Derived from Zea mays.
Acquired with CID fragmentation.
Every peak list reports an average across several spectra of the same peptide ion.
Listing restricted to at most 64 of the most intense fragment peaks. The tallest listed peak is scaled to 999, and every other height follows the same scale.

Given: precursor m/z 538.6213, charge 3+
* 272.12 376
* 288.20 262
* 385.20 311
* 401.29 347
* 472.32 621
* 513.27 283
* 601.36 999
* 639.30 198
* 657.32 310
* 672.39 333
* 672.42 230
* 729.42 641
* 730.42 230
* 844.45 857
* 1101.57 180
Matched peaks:
b3 272.12
y2 288.20
b4 385.20
y3 401.29
y4 472.32
b5 513.27
y5 601.36
b7-H2O 639.30
b7 657.32
y6 672.39
y7 729.42
y7 isotope 730.42
y8 844.45
y11 1101.57
Suggested sequence: AAEIQSGIDGAEALIR
Estimated confidence: 99%
Bonds covered: 11 of 15